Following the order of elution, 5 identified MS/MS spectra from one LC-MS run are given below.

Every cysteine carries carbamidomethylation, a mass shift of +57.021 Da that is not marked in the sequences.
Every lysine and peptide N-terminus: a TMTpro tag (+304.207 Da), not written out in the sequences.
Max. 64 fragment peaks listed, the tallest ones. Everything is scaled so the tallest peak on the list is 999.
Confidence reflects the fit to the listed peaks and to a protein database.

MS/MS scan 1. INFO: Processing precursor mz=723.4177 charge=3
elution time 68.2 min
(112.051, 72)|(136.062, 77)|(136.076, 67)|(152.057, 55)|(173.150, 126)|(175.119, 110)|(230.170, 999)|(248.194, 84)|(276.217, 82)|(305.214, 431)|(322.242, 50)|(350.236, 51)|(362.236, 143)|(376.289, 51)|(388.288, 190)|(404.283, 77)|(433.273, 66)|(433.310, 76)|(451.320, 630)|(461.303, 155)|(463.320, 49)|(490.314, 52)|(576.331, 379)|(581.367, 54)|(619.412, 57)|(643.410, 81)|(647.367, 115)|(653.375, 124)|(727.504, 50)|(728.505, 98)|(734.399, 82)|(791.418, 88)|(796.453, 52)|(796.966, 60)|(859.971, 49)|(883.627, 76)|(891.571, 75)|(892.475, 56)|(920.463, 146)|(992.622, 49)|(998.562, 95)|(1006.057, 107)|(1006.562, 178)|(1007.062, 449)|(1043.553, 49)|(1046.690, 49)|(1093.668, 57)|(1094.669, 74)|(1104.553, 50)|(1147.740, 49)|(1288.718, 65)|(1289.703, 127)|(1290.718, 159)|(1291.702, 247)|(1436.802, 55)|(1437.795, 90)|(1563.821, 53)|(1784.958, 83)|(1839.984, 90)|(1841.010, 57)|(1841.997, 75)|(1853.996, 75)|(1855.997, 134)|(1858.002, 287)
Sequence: GVDASGETTYKK - 0.99
Elemental formula: C77[13C]21H161N17[15N]6O30; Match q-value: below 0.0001; Neutral mass: 2167.231 Da
Peak assignments:
(112.051, 72) ?|(136.062, 77) ?|(136.076, 67) imm Y|(152.057, 55) ?|(173.150, 126) ?|(175.119, 110) ?|(230.170, 999) ?|(248.194, 84) ?|(276.217, 82) ?|(305.214, 431) tag ion|(322.242, 50) ?|(350.236, 51) ?|(362.236, 143) b1|(376.289, 51) ?|(388.288, 190) ?|(404.283, 77) ?|(433.273, 66) ?|(433.310, 76) a2|(451.320, 630) y1|(461.303, 155) b2|(463.320, 49) ?|(490.314, 52) ?|(576.331, 379) b3|(581.367, 54) ?|(619.412, 57) ?|(643.410, 81) ?|(647.367, 115) b4|(653.375, 124) ?|(727.504, 50) ?|(728.505, 98) ?|(734.399, 82) b5|(791.418, 88) b6|(796.453, 52) ?|(796.966, 60) y9++|(859.971, 49) ?|(883.627, 76) y2|(891.571, 75) ?|(892.475, 56) a7|(920.463, 146) b7|(992.622, 49) ?|(998.562, 95) ?|(1006.057, 107) ?|(1006.562, 178) ?|(1007.062, 449) ?|(1043.553, 49) ?|(1046.690, 49) y3|(1093.668, 57) ?|(1094.669, 74) ?|(1104.553, 50) b9-H2O|(1147.740, 49) y4|(1288.718, 65) ?|(1289.703, 127) ?|(1290.718, 159) ?|(1291.702, 247) ?|(1436.802, 55) ?|(1437.795, 90) ?|(1563.821, 53) ?|(1784.958, 83) ?|(1839.984, 90) ?|(1841.010, 57) ?|(1841.997, 75) ?|(1853.996, 75) ?|(1855.997, 134) ?|(1858.002, 287) ?

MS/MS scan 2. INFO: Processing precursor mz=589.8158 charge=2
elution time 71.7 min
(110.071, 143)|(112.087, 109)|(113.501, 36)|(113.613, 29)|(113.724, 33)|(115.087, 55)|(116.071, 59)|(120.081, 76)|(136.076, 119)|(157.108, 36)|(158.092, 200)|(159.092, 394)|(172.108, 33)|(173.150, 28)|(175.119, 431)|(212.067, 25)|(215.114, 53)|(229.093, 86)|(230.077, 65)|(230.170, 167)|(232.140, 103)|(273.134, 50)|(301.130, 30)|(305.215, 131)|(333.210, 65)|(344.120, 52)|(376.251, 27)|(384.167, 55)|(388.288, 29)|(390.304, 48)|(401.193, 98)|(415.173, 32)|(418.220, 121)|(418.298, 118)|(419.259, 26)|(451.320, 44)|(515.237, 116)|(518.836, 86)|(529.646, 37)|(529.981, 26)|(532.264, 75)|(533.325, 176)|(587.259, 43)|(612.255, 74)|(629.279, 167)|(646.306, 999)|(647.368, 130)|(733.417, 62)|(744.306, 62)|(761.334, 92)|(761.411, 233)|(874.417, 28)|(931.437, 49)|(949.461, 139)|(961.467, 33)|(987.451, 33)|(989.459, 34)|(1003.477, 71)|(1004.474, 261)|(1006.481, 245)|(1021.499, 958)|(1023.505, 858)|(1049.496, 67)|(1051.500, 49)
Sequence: LDNNWGR - 0.99
Elemental formula: C45[13C]7H80N14[15N]2O15; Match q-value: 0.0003; Neutral mass: 1177.617 Da
Peak assignments:
(110.071, 143) ?|(112.087, 109) imm R-NH3|(113.501, 36) ?|(113.613, 29) ?|(113.724, 33) ?|(115.087, 55) ?|(116.071, 59) ?|(120.081, 76) ?|(136.076, 119) ?|(157.108, 36) y1-H2O|(158.092, 200) y1-NH3|(159.092, 394) imm W|(172.108, 33) ?|(173.150, 28) ?|(175.119, 431) y1|(212.067, 25) ?|(215.114, 53) y2-NH3|(229.093, 86) int. NN|(230.077, 65) int. DN|(230.170, 167) ?|(232.140, 103) y2|(273.134, 50) int. NW-CO|(301.130, 30) int. NW|(305.215, 131) tag ion|(333.210, 65) ?|(344.120, 52) int. DNN|(376.251, 27) ?|(384.167, 55) ?|(388.288, 29) ?|(390.304, 48) a1|(401.193, 98) y3-NH3|(415.173, 32) int. NNW|(418.220, 121) y3|(418.298, 118) b1|(419.259, 26) ?|(451.320, 44) ?|(515.237, 116) y4-NH3|(518.836, 86) ?|(529.646, 37) ?|(529.981, 26) ?|(532.264, 75) y4|(533.325, 176) b2|(587.259, 43) ?|(612.255, 74) ?|(629.279, 167) y5-NH3|(646.306, 999) y5|(647.368, 130) b3|(733.417, 62) a4|(744.306, 62) y6-NH3|(761.334, 92) y6|(761.411, 233) b4|(874.417, 28) ?|(931.437, 49) ?|(949.461, 139) ?|(961.467, 33) ?|(987.451, 33) ?|(989.459, 34) ?|(1003.477, 71) ?|(1004.474, 261) ?|(1006.481, 245) ?|(1021.499, 958) ?|(1023.505, 858) ?|(1049.496, 67) ?|(1051.500, 49) ?

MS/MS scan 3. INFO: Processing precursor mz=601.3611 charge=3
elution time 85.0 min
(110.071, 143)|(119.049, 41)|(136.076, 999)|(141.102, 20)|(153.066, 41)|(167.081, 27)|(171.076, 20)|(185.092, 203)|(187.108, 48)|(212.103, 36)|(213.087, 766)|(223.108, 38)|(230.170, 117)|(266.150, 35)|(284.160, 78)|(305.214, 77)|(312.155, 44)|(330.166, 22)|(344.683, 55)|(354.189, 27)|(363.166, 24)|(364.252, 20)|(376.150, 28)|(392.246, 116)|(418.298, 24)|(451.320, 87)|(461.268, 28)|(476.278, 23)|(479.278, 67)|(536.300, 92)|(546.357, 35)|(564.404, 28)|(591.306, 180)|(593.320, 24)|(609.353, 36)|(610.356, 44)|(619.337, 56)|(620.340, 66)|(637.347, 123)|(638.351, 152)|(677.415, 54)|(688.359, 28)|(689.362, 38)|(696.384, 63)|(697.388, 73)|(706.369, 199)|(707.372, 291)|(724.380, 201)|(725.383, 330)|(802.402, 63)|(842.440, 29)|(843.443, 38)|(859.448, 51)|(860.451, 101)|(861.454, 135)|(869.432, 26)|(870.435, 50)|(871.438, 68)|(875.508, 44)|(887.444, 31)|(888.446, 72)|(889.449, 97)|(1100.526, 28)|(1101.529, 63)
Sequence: LQVTEHLPEK - 0.90
Elemental formula: C69[13C]14H138N16[15N]4O23; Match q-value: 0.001; Neutral mass: 1801.061 Da
Peak assignments:
(110.071, 143) imm H|(119.049, 41) ?|(136.076, 999) ?|(141.102, 20) ?|(153.066, 41) ?|(167.081, 27) ?|(171.076, 20) ?|(185.092, 203) ?|(187.108, 48) ?|(212.103, 36) ?|(213.087, 766) ?|(223.108, 38) ?|(230.170, 117) ?|(266.150, 35) ?|(284.160, 78) ?|(305.214, 77) tag ion|(312.155, 44) ?|(330.166, 22) ?|(344.683, 55) ?|(354.189, 27) ?|(363.166, 24) ?|(364.252, 20) ?|(376.150, 28) ?|(392.246, 116) ?|(418.298, 24) b1|(451.320, 87) y1|(461.268, 28) ?|(476.278, 23) ?|(479.278, 67) ?|(536.300, 92) ?|(546.357, 35) b2|(564.404, 28) ?|(591.306, 180) ?|(593.320, 24) ?|(609.353, 36) ?|(610.356, 44) ?|(619.337, 56) ?|(620.340, 66) ?|(637.347, 123) ?|(638.351, 152) ?|(677.415, 54) y3|(688.359, 28) ?|(689.362, 38) ?|(696.384, 63) ?|(697.388, 73) ?|(706.369, 199) ?|(707.372, 291) ?|(724.380, 201) ?|(725.383, 330) ?|(802.402, 63) ?|(842.440, 29) ?|(843.443, 38) ?|(859.448, 51) ?|(860.451, 101) ?|(861.454, 135) ?|(869.432, 26) ?|(870.435, 50) ?|(871.438, 68) ?|(875.508, 44) b5|(887.444, 31) ?|(888.446, 72) ?|(889.449, 97) ?|(1100.526, 28) ?|(1101.529, 63) ?

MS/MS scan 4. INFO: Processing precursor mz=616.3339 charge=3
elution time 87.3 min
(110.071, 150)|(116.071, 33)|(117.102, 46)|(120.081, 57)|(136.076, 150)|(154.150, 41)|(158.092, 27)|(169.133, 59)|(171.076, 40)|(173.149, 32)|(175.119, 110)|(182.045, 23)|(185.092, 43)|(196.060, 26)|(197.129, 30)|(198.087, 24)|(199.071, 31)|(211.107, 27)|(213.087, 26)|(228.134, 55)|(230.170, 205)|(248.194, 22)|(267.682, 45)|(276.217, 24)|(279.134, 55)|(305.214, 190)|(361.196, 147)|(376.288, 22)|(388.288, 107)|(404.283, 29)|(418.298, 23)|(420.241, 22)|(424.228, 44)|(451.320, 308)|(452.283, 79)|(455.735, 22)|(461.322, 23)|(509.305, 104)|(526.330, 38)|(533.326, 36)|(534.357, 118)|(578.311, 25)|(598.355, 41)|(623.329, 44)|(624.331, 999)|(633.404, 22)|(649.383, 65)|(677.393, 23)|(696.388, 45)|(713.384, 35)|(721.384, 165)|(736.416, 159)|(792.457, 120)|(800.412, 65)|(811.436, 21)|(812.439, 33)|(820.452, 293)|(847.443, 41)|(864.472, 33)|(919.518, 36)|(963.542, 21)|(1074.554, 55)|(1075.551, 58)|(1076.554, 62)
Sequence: FGDPVVQSDM[+15.9949]K - 0.99
Elemental formula: C69[13C]14H133N15[15N]4O25S; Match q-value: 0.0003; Neutral mass: 1845.980 Da
Peak assignments:
(110.071, 150) ?|(116.071, 33) ?|(117.102, 46) ?|(120.081, 57) imm F|(136.076, 150) ?|(154.150, 41) ?|(158.092, 27) ?|(169.133, 59) int. PV-CO|(171.076, 40) ?|(173.149, 32) ?|(175.119, 110) ?|(182.045, 23) ?|(185.092, 43) int. DP-CO|(196.060, 26) ?|(197.129, 30) int. PV|(198.087, 24) ?|(199.071, 31) ?|(211.107, 27) ?|(213.087, 26) int. DP|(228.134, 55) int. VQ|(230.170, 205) ?|(248.194, 22) ?|(267.682, 45) ?|(276.217, 24) ?|(279.134, 55) ?|(305.214, 190) tag ion|(361.196, 147) ?|(376.288, 22) ?|(388.288, 107) ?|(404.283, 29) ?|(418.298, 23) ?|(420.241, 22) ?|(424.228, 44) ?|(451.320, 308) y1|(452.283, 79) b1|(455.735, 22) y5-H2O++|(461.322, 23) ?|(509.305, 104) b2|(526.330, 38) ?|(533.326, 36) ?|(534.357, 118) y2-CH4SO|(578.311, 25) ?|(598.355, 41) y2|(623.329, 44) ?|(624.331, 999) b3|(633.404, 22) ?|(649.383, 65) y3-CH4SO|(677.393, 23) ?|(696.388, 45) ?|(713.384, 35) y3|(721.384, 165) b4|(736.416, 159) y4-CH4SO|(792.457, 120) a5|(800.412, 65) y4|(811.436, 21) ?|(812.439, 33) ?|(820.452, 293) b5|(847.443, 41) ?|(864.472, 33) y5-CH4SO|(919.518, 36) b6|(963.542, 21) y6-CH4SO|(1074.554, 55) ?|(1075.551, 58) ?|(1076.554, 62) ?

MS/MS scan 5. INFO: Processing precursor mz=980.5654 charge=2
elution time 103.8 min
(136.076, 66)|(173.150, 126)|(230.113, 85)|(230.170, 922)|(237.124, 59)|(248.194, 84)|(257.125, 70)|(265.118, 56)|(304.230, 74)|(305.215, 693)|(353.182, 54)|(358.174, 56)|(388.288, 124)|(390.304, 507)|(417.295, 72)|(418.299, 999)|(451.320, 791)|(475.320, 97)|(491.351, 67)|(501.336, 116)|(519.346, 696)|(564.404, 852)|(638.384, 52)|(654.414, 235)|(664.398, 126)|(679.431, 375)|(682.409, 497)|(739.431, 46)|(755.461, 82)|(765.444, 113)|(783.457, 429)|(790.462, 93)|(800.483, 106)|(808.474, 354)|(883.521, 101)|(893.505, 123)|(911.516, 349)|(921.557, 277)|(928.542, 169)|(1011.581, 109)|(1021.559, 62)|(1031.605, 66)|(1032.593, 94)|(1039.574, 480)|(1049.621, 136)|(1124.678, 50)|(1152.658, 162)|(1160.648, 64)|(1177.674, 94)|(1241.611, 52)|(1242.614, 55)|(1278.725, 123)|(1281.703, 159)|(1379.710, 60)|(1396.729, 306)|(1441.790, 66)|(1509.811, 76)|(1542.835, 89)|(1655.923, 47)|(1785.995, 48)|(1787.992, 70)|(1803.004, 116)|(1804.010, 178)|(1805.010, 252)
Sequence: LTYTQQLEDLK - 0.99
Elemental formula: C76[13C]14H148N16[15N]4O27; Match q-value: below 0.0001; Neutral mass: 1959.116 Da
Peak assignments:
(136.076, 66) imm Y|(173.150, 126) ?|(230.113, 85) int. TQ|(230.170, 922) ?|(237.124, 59) int. TY-CO|(248.194, 84) ?|(257.125, 70) int. QQ|(265.118, 56) int. TY|(304.230, 74) ?|(305.215, 693) tag ion|(353.182, 54) ?|(358.174, 56) int. TQQ|(388.288, 124) ?|(390.304, 507) a1|(417.295, 72) ?|(418.299, 999) b1|(451.320, 791) y1|(475.320, 97) ?|(491.351, 67) a2|(501.336, 116) b2-H2O|(519.346, 696) b2|(564.404, 852) y2|(638.384, 52) ?|(654.414, 235) a3|(664.398, 126) b3-H2O|(679.431, 375) y3|(682.409, 497) b3|(739.431, 46) ?|(755.461, 82) a4|(765.444, 113) b4-H2O|(783.457, 429) b4|(790.462, 93) y4-H2O|(800.483, 106) ?|(808.474, 354) y4|(883.521, 101) a5|(893.505, 123) b5-H2O|(911.516, 349) b5|(921.557, 277) y5|(928.542, 169) ?|(1011.581, 109) a6|(1021.559, 62) b6-H2O|(1031.605, 66) y6-H2O|(1032.593, 94) y6-NH3|(1039.574, 480) b6|(1049.621, 136) y6|(1124.678, 50) ?|(1152.658, 162) b7|(1160.648, 64) y7-NH3|(1177.674, 94) y7|(1241.611, 52) ?|(1242.614, 55) ?|(1278.725, 123) y8|(1281.703, 159) b8|(1379.710, 60) b9-NH3|(1396.729, 306) b9|(1441.790, 66) y9|(1509.811, 76) b10|(1542.835, 89) y10|(1655.923, 47) ?|(1785.995, 48) ?|(1787.992, 70) ?|(1803.004, 116) ?|(1804.010, 178) ?|(1805.010, 252) ?

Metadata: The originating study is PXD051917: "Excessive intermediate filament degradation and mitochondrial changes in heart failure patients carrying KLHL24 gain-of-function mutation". Material from Homo sapiens was analysed. The proteins were cleaved with trypsin. Recorded with HCD fragmentation (instrument: Orbitrap Exploris 480).